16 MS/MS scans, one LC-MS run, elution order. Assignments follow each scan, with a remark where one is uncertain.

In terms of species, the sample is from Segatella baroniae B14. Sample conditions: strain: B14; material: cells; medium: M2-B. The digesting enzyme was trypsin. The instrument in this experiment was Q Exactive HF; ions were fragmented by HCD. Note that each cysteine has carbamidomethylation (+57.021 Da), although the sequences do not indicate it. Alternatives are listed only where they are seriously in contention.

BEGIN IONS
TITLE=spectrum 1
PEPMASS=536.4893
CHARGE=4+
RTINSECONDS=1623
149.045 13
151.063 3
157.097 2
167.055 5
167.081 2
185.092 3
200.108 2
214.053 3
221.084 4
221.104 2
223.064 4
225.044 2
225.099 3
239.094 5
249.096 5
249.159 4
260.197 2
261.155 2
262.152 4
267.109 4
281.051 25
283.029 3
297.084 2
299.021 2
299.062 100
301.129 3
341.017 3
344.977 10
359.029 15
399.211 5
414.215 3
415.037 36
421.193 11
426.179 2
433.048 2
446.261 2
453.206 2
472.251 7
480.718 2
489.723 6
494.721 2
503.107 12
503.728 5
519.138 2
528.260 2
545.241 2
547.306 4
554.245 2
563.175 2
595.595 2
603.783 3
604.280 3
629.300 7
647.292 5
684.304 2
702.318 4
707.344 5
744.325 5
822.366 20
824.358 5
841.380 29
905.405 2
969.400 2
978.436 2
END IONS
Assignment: LYHSSNM(+15.99)SVEHPDTEHSR isolated at M+1 (secure, 99%)
Peak annotations: 262.152 y2 | 399.211 y3 | 200.108 y3++ | 528.260 y4 | 629.300 y5 | 744.325 y6 | 841.380 y7 | 421.193 y7++ | 978.436 y8 | 489.723 y8++ | 554.245 y9++ | 603.783 y10++ | 647.292 y11++ | 414.215 b3 | 702.318 b6 | 824.358 y7-NH3 | 480.718 y8-H2O++ | 545.241 y9-H2O++ | 684.304 b6-H2O | 249.159 a2 | 453.206 internal SVEH | 604.280 y10++ M+1

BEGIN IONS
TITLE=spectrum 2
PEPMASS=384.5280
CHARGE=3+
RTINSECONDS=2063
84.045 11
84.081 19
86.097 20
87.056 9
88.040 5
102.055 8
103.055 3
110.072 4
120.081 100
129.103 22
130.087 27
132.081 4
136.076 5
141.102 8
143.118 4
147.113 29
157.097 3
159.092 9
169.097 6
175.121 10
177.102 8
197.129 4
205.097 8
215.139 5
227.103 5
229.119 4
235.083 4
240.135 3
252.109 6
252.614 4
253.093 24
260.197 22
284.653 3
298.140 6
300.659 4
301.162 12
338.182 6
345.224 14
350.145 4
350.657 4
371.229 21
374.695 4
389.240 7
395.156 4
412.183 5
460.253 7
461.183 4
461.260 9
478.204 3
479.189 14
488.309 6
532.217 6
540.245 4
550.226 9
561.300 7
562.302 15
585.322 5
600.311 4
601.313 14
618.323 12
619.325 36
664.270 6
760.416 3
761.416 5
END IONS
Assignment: N(+0.98)HPEANVEIK (secure, 98%)
Peak annotations: 147.113 y1 | 260.197 y2 | 389.240 y3 | 488.309 y4 | 253.093 b2 | 350.145 b3 | 479.189 b4 | 550.226 b5 | 664.270 b6 | 129.103 y1-H2O | 130.087 y1-NH3 | 371.229 y3-H2O | 585.322 y5-NH3 | 235.083 b2-H2O | 461.183 b4-H2O | 532.217 b5-H2O | 88.040 a1 | 298.140 internal PEA | 412.183 internal PEAN | 84.045 imm. E-H2O | 84.081 imm. K-NH3 | 86.097 imm. L/I | 87.056 imm. N | 102.055 imm. E | 110.072 imm. H

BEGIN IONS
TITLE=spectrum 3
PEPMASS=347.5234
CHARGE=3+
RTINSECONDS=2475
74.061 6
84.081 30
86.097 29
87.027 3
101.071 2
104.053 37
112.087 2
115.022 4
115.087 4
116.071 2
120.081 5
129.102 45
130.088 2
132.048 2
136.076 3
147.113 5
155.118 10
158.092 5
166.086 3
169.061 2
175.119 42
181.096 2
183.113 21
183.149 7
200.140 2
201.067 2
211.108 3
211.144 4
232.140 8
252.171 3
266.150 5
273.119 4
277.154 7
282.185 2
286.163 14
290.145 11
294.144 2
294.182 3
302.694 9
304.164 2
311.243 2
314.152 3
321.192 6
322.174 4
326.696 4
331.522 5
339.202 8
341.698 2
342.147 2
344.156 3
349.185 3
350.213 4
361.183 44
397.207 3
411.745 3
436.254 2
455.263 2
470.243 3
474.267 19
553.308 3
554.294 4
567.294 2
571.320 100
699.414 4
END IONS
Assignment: MN(-17.03)IKPLADR (favoured, 75%); other (outside chance, 25%)
Peak annotations: 175.119 y1 | 290.145 y2 | 361.183 y3 | 181.096 y3++ | 474.267 y4 | 571.320 y5 | 286.163 y5++ | 699.414 y6 | 350.213 y6++ | 455.263 y8++ | 342.147 b3 | 470.243 b4 | 567.294 b5 | 158.092 y1-NH3 | 273.119 y2-NH3 | 344.156 y3-NH3 | 553.308 y5-H2O | 554.294 y5-NH3 | 341.698 y6-NH3++ | 201.067 a2 | 314.152 a3 | 183.113 internal N(-17.03)I-CO | 183.149 internal PL-CO | 211.108 internal N(-17.03)I | 211.144 internal PL | 339.202 internal N(-17.03)IK | 397.207 internal PLAD | 436.254 internal N(-17.03)IKP | 84.081 imm. K-NH3 | 86.097 imm. L/I | 104.053 imm. M | 112.087 imm. R-NH3

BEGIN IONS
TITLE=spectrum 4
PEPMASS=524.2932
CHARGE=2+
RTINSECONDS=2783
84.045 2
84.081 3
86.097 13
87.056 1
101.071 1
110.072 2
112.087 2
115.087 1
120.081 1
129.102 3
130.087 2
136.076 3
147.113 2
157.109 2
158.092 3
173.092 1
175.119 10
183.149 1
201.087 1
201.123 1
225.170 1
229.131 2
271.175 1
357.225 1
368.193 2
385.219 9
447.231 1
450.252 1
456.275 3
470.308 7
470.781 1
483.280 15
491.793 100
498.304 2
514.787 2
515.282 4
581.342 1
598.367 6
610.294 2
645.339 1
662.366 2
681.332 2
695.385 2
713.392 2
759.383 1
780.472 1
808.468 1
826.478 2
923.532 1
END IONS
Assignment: RLDIM(+15.99)NLR isolated at M+1 (secure, 99%)
Peak annotations: 175.119 y1 | 662.366 y5 | 385.219 b3 | 498.304 b4 | 645.339 b5 | 759.383 b6 | 157.109 y1-H2O | 158.092 y1-NH3 | 271.175 y2-NH3 | 598.367 y5-CH4SO | 713.392 y6-CH4SO | 826.478 y7-CH4SO | 368.193 b3-NH3 | 581.342 b5-CH4SO | 695.385 b6-CH4SO | 808.468 b7-CH4SO | 357.225 a3 | 470.308 a4 | 491.793 precursor-CH4SO++ | 514.787 precursor-H2O++ | 515.282 precursor-NH3++ | 86.097 imm. L/I | 87.056 imm. N | 112.087 imm. R-NH3

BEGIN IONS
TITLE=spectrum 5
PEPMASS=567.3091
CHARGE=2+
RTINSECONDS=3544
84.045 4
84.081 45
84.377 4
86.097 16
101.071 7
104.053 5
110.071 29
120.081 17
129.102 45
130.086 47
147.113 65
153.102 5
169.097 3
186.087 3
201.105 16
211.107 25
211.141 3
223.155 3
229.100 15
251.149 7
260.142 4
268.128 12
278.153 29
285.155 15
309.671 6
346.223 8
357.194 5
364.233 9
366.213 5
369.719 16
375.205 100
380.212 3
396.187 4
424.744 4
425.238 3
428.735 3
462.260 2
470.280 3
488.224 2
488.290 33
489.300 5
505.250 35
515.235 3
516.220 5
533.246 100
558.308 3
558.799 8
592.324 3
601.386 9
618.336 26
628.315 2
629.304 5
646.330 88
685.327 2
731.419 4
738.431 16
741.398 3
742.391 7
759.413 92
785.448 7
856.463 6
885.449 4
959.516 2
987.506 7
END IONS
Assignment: LN(-17.03)GQHILPMK (favoured, 70%); other (outside chance, 30%)
Peak annotations: 147.113 y1 | 278.153 y2 | 375.205 y3 | 488.290 y4 | 738.431 y6 | 369.719 y6++ | 462.260 y8++ | 211.107 b2 | 268.128 b3 | 396.187 b4 | 533.246 b5 | 646.330 b6 | 759.413 b7 | 380.212 b7++ | 856.463 b8 | 428.735 b8++ | 987.506 b9 | 129.102 y1-H2O | 130.086 y1-NH3 | 260.142 y2-H2O | 357.194 y3-H2O | 470.280 y4-H2O | 425.238 y7-NH3++ | 515.235 b5-H2O | 516.220 b5-NH3 | 628.315 b6-H2O | 629.304 b6-NH3 | 741.398 b7-H2O | 742.391 b7-NH3 | 505.250 a5 | 618.336 a6 | 731.419 a7 | 959.516 a9 | 558.308 precursor-H2O++ | 558.799 precursor-NH3++ | 186.087 internal GQ | 201.105 internal PM-CO | 223.155 internal HI-CO | 229.100 internal PM | 251.149 internal HI | 364.233 internal HIL | 84.045 imm. Q-NH3 | 84.081 imm. K-NH3 | 86.097 imm. L/I | 101.071 imm. Q | 104.053 imm. M | 110.071 imm. H

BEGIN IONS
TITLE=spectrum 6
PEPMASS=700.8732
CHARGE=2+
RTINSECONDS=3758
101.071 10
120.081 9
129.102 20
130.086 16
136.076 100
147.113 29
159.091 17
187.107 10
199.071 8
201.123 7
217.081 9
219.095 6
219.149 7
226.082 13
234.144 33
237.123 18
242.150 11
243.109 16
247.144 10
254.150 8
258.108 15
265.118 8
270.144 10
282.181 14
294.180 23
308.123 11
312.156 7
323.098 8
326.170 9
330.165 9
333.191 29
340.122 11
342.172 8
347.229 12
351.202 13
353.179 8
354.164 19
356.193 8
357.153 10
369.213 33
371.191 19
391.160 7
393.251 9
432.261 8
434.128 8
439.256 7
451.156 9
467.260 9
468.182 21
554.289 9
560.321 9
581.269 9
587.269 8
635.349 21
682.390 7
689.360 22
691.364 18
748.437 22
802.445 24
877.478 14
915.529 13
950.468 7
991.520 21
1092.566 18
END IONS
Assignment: QNNQLIEQVWK isolated at M+1 (secure, 99%)
Peak annotations: 147.113 y1 | 333.191 y2 | 432.261 y3 | 560.321 y4 | 689.360 y5 | 802.445 y6 | 915.529 y7 | 243.109 b2 | 357.153 b3 | 129.102 y1-H2O | 130.086 y1-NH3 | 226.082 b2-NH3 | 340.122 b3-NH3 | 468.182 b4-NH3 | 581.269 b5-NH3 | 950.468 b8-H2O | 101.071 a1 | 691.364 precursor-H2O++ | 353.179 internal IEQ-H2O | 356.193 internal NQL | 371.191 internal IEQ | 159.091 imm. W

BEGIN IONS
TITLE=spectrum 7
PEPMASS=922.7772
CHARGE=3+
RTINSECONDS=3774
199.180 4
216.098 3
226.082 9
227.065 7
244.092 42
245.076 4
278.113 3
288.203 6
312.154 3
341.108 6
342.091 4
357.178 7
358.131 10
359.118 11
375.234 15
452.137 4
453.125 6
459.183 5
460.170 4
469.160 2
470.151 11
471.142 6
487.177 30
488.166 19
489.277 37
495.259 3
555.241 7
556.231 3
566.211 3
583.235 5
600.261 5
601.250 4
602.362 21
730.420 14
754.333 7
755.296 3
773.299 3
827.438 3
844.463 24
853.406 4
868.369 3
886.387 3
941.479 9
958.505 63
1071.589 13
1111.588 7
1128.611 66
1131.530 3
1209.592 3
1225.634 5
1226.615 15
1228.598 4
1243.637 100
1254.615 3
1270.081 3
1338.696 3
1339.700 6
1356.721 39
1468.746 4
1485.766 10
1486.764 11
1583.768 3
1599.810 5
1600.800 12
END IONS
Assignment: LINYNVEYN(+0.98)GLDKNNFVGSDGQYK isolated at M+1 (outside chance, 30%); ENEDIVPMTLPGKSVNEM(+15.99)LLELDY isolated at M+1 (outside chance, 10%); LINYN(+0.98)VEYNGLDKNNFVGSDGQYK isolated at M+1 (outside chance, 10%); LINYNVEYNGLDKN(+0.98)NFVGSDGQYK isolated at M+1 (outside chance, 5%); other (uncertain, 45%)
Peak annotations (best match): 495.259 y4 | 754.333 y7 | 853.406 y8 | 1131.530 y20++ | 1270.081 y22++ | 1228.598 b22++ | 199.180 a2

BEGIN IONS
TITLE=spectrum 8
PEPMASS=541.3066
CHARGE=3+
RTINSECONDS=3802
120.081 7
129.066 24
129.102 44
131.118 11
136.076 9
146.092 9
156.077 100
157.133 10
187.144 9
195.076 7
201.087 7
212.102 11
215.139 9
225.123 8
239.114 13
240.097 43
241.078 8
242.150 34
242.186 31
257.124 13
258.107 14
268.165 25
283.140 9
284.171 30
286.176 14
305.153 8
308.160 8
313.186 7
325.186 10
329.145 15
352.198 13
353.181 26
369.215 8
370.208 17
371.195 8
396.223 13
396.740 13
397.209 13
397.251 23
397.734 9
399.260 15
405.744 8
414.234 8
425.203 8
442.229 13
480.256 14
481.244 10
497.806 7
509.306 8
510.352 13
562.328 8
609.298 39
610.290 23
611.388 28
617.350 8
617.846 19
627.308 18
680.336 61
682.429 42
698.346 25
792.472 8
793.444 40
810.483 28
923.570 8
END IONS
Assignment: QQLQEAIQATILKH isolated at M+1 (secure, 99%)
Peak annotations: 156.077 y1 | 284.171 y2 | 397.251 y3 | 611.388 y5 | 682.429 y6 | 810.483 y7 | 405.744 y7++ | 923.570 y8 | 497.806 y9++ | 562.328 y10++ | 257.124 b2 | 370.208 b3 | 627.308 b5 | 698.346 b6 | 792.472 y7-H2O | 396.740 y7-H2O++ | 617.350 y11-H2O++ | 617.846 y11-NH3++ | 239.114 b2-H2O | 240.097 b2-NH3 | 352.198 b3-H2O | 353.181 b3-NH3 | 480.256 b4-H2O | 481.244 b4-NH3 | 609.298 b5-H2O | 680.336 b6-H2O | 187.144 internal TI-CO | 201.087 internal EA | 215.139 internal TI | 242.150 internal QL | 242.186 internal LK | 258.107 internal QE | 268.165 internal ATI-H2O | 286.176 internal ATI | 313.186 internal AIQ | 329.145 internal QEA | 371.195 internal LQE | 399.260 internal ATIL | 414.234 internal IQAT | 442.229 internal LQEA

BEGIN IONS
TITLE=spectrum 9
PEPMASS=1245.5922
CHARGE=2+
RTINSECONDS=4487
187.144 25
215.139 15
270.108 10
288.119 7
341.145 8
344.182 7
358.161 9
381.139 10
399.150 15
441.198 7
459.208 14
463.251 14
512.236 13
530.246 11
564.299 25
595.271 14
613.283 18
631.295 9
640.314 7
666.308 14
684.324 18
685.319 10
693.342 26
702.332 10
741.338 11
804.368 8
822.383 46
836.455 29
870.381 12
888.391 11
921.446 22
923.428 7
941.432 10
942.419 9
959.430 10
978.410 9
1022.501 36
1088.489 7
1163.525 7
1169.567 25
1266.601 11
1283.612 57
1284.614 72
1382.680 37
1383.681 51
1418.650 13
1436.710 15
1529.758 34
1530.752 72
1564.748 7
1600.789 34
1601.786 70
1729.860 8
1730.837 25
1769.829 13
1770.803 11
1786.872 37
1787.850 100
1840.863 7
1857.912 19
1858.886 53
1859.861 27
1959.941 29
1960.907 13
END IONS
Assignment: TLEDATAGEAFVNFTVEETNTTK isolated at M+2 (secure, 99%)
Peak annotations: 463.251 y4 | 564.299 y5 | 693.342 y6 | 822.383 y7 | 921.446 y8 | 1022.501 y9 | 1169.567 y10 | 1283.612 y11 | 1382.680 y12 | 1529.758 y13 | 1600.789 y14 | 215.139 b2 | 344.182 b3 | 459.208 b4 | 530.246 b5 | 631.295 b6 | 702.332 b7 | 888.391 b9 | 959.430 b10 | 804.368 y7-H2O | 1769.829 y16-NH3 | 1840.863 y17-NH3 | 441.198 b4-H2O | 512.236 b5-H2O | 613.283 b6-H2O | 684.324 b7-H2O | 741.338 b8-H2O | 870.381 b9-H2O | 941.432 b10-H2O | 1088.489 b11-H2O | 187.144 a2 | 270.108 internal DAT-H2O | 288.119 internal DAT | 358.161 internal LED | 1284.614 y11 M+1 | 1383.681 y12 M+1 | 1530.752 y13 M+1 | 1601.786 y14 M+1

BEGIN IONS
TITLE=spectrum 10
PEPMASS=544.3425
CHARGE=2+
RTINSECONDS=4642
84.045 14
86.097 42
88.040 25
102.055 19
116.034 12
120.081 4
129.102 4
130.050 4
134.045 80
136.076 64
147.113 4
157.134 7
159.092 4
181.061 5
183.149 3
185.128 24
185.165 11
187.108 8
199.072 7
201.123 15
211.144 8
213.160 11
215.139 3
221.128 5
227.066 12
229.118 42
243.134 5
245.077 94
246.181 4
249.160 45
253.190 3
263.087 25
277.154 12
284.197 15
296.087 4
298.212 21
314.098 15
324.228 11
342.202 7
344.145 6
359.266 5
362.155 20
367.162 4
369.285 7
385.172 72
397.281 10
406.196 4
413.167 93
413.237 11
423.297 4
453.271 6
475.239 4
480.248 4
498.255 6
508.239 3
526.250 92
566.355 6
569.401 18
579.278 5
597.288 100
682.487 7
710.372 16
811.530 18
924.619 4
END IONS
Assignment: YLELPLIVK (probable, 95%)
Peak annotations: 147.113 y1 | 246.181 y2 | 359.266 y3 | 569.401 y5 | 682.487 y6 | 811.530 y7 | 924.619 y8 | 277.154 b2 | 406.196 b3 | 129.102 y1-H2O | 249.160 a2 | 84.045 imm. E-H2O | 86.097 imm. L/I | 102.055 imm. E | 136.076 imm. Y

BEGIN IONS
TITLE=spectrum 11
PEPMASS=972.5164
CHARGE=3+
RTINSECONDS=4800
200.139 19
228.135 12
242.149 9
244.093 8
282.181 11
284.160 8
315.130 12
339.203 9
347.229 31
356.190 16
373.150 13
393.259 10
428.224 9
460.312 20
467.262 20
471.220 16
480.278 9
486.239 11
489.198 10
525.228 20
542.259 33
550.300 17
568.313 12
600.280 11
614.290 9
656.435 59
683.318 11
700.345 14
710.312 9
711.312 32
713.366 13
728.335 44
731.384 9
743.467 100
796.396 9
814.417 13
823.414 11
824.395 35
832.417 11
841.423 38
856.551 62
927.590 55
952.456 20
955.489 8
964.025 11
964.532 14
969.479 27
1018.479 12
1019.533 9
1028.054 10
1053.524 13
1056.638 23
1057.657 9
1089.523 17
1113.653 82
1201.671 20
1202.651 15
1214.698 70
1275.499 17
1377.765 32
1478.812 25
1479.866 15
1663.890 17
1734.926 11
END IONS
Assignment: NLQDAWIQPIAGQTYTGEAISPVITVK isolated at M+2 (secure, 99%)
Peak annotations: 347.229 y3 | 460.312 y4 | 656.435 y6 | 743.467 y7 | 856.551 y8 | 927.590 y9 | 1056.638 y10 | 1113.653 y11 | 1214.698 y12 | 1377.765 y13 | 1478.812 y14 | 1663.890 y16 | 1734.926 y17 | 228.135 b2 | 356.190 b3 | 471.220 b4 | 542.259 b5 | 728.335 b6 | 841.423 b7 | 969.479 b8 | 964.025 y19-H2O++ | 964.532 y19-NH3++ | 1028.054 y20-H2O++ | 525.228 b5-NH3 | 711.312 b6-NH3 | 823.414 b7-H2O | 824.395 b7-NH3 | 952.456 b8-NH3 | 200.139 a2 | 700.345 a6 | 242.149 internal LQ | 244.093 internal QD | 282.181 internal PIA | 284.160 internal SPV | 315.130 internal QDA | 339.203 internal IQP | 373.150 internal DAW | 467.262 internal PIAGQ | 486.239 internal DAWI | 568.313 internal PIAGQT

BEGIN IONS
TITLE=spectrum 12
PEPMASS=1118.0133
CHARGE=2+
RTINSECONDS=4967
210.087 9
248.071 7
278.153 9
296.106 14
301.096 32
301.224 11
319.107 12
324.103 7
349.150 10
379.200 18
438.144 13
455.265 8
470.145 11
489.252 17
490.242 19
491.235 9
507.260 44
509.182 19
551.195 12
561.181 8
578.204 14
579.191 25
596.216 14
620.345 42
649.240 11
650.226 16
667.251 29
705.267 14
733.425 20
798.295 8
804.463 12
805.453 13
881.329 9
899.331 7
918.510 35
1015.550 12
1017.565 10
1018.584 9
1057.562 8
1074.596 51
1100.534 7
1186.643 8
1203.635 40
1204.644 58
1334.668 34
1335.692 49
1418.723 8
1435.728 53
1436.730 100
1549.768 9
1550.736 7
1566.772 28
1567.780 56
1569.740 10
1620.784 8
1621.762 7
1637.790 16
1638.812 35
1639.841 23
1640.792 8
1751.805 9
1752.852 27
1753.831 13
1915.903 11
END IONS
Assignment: ASCYNAMTMEGVNALIQTMK isolated at M+2 (secure, 99%)
Peak annotations: 278.153 y2 | 379.200 y3 | 507.260 y4 | 620.345 y5 | 733.425 y6 | 804.463 y7 | 918.510 y8 | 1017.565 y9 | 1074.596 y10 | 1203.635 y11 | 1334.668 y12 | 1435.728 y13 | 1566.772 y14 | 1637.790 y15 | 319.107 b3 | 596.216 b5 | 667.251 b6 | 798.295 b7 | 899.331 b8 | 489.252 y4-H2O | 490.242 y4-NH3 | 1057.562 y10-NH3 | 1418.723 y13-NH3 | 1549.768 y14-NH3 | 1620.784 y15-NH3 | 301.096 b3-H2O | 578.204 b5-H2O | 579.191 b5-NH3 | 649.240 b6-H2O | 650.226 b6-NH3 | 881.329 b8-H2O | 248.071 internal SC | 296.106 internal CY-CO | 324.103 internal CY | 349.150 internal YNA | 438.144 internal CYN | 509.182 internal CYNA | 1204.644 y11 M+1 | 1436.730 y13 M+1 | 1567.780 y14 M+1

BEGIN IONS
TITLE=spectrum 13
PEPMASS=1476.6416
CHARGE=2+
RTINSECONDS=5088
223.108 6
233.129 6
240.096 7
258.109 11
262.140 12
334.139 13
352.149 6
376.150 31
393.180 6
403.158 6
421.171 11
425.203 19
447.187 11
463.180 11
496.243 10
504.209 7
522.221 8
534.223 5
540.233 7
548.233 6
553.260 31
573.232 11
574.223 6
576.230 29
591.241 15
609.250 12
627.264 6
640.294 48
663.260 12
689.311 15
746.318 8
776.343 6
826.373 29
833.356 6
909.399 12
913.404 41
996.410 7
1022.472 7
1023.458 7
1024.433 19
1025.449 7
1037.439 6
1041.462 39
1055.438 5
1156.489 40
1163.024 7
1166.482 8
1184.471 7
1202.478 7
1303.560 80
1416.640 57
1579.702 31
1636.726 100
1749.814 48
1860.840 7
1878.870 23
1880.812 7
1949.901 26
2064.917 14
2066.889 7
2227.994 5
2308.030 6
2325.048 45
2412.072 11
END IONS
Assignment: STSYTSPYDAELGYIFDQSWSGAYDK isolated at M+1 (secure, 99%)
Peak annotations: 262.140 y2 | 425.203 y3 | 496.243 y4 | 553.260 y5 | 640.294 y6 | 826.373 y7 | 913.404 y8 | 1041.462 y9 | 1156.489 y10 | 1303.560 y11 | 1416.640 y12 | 1579.702 y13 | 1636.726 y14 | 1749.814 y15 | 1878.870 y16 | 1949.901 y17 | 2064.917 y18 | 2227.994 y19 | 2325.048 y20 | 1163.024 y20++ | 2412.072 y21 | 540.233 b5 | 627.264 b6 | 1202.478 b11 | 1023.458 y9-H2O | 1024.433 y9-NH3 | 1860.840 y16-H2O | 2308.030 y20-NH3 | 258.109 b3-H2O | 421.171 b4-H2O | 522.221 b5-H2O | 609.250 b6-H2O | 1055.438 b10-H2O | 1184.471 b11-H2O | 334.139 internal TSY-H2O | 352.149 internal TSY | 376.150 internal PYD | 447.187 internal PYDA | 463.180 internal SPYD | 576.230 internal PYDAE | 689.311 internal PYDAEL

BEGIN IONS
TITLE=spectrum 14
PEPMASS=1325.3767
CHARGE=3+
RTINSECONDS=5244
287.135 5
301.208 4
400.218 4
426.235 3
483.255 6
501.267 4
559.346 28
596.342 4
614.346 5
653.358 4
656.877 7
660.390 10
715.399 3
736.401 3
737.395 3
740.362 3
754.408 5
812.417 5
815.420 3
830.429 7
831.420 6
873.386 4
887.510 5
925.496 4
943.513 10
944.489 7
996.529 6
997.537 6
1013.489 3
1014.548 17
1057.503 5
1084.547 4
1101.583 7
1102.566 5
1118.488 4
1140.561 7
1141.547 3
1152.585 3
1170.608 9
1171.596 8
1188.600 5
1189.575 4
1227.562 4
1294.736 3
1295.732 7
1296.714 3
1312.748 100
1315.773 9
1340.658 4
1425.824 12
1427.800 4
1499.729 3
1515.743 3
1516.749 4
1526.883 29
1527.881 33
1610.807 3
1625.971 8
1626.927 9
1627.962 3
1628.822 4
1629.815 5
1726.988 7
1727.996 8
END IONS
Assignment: TGQITLTDLASSPTEISTEDALTVTLPTVQNLTPTTLK isolated at M+3 (secure, 99%)
Peak annotations: 559.346 y5 | 660.390 y6 | 887.510 y8 | 1312.748 y12 | 656.877 y12++ | 1425.824 y13 | 1526.883 y14 | 1625.971 y15 | 1726.988 y16 | 287.135 b3 | 400.218 b4 | 501.267 b5 | 614.346 b6 | 715.399 b7 | 830.429 b8 | 943.513 b9 | 1014.548 b10 | 1101.583 b11 | 1188.600 b12 | 1515.743 b15 | 1628.822 b16 | 1294.736 y12-H2O | 1295.732 y12-NH3 | 483.255 b5-H2O | 596.342 b6-H2O | 812.417 b8-H2O | 925.496 b9-H2O | 996.529 b10-H2O | 997.537 b10-NH3 | 1084.547 b11-NH3 | 1170.608 b12-H2O | 1171.596 b12-NH3 | 1610.807 b16-H2O | 426.235 internal PTVQ | 653.358 internal PTVQNL | 1516.749 b15 M+1 | 1527.881 y14 M+1 | 1629.815 b16 M+1 | 1727.996 y16 M+1

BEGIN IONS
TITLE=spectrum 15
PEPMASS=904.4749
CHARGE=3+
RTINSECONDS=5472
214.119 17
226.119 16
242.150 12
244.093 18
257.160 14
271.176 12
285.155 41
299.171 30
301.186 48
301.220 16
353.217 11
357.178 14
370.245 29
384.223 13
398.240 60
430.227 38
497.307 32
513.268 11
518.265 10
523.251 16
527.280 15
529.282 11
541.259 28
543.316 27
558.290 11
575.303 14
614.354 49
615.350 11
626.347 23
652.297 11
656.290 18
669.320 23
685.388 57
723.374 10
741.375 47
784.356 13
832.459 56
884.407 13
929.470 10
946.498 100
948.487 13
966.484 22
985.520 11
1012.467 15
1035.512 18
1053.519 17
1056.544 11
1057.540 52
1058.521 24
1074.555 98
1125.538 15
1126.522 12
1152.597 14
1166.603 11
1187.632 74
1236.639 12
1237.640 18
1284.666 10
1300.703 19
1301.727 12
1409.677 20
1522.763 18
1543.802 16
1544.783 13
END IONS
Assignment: VGGAIVEDPQSLDQLLQNFAAIEGPK isolated at M+2 (secure, 99%)
Peak annotations: 301.186 y3 | 430.227 y4 | 543.316 y5 | 614.354 y6 | 685.388 y7 | 832.459 y8 | 946.498 y9 | 1074.555 y10 | 1187.632 y11 | 1300.703 y12 | 1543.802 y14 | 214.119 b3 | 285.155 b4 | 398.240 b5 | 497.307 b6 | 626.347 b7 | 741.375 b8 | 966.484 b10 | 1053.519 b11 | 1166.603 b12 | 1409.677 b14 | 1522.763 b15 | 299.171 y6-NH3++ | 929.470 y9-NH3 | 1056.544 y10-H2O | 1057.540 y10-NH3 | 723.374 b8-H2O | 948.487 b10-H2O | 1035.512 b11-H2O | 257.160 a4 | 370.245 a5 | 226.119 internal PQ | 242.150 internal QL | 244.093 internal DQ | 357.178 internal LDQ | 541.259 internal PQSLD | 669.320 internal PQSLDQ

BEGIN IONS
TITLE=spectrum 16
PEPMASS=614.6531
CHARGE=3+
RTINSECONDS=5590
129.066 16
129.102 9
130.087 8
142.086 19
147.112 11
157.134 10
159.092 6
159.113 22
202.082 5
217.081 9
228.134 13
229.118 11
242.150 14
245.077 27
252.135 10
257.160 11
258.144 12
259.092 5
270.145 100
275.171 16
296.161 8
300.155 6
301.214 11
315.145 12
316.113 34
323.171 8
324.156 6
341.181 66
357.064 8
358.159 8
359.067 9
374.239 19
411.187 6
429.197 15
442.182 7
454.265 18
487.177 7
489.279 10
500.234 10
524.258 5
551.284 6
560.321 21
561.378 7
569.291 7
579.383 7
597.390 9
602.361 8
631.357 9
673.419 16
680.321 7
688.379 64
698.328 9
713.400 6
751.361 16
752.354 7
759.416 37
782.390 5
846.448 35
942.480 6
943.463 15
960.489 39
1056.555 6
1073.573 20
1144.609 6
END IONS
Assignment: (+27.99)-IQALDEALNSAGAWVQK (favoured, 70%); other (outside chance, 30%)
Peak annotations: 147.112 y1 | 275.171 y2 | 374.239 y3 | 560.321 y4 | 631.357 y5 | 688.379 y6 | 759.416 y7 | 846.448 y8 | 960.489 y9 | 1073.573 y10 | 1144.609 y11 | 142.086 b1 | 270.145 b2 | 341.181 b3 | 454.265 b4 | 569.291 b5 | 698.328 b6 | 129.102 y1-H2O | 130.087 y1-NH3 | 257.160 y2-H2O | 258.144 y2-NH3 | 942.480 y9-H2O | 943.463 y9-NH3 | 1056.555 y10-NH3 | 252.135 b2-H2O | 323.171 b3-H2O | 324.156 b3-NH3 | 551.284 b5-H2O | 680.321 b6-H2O | 751.361 b7-H2O | 242.150 a2 | 129.066 internal AG | 202.082 internal NS | 217.081 internal DE-CO | 228.134 internal LN | 229.118 internal LD | 245.077 internal DE | 300.155 internal ALD | 315.145 internal GAW | 316.113 internal DEA | 358.159 internal LDE | 429.197 internal ALDE | 159.092 imm. W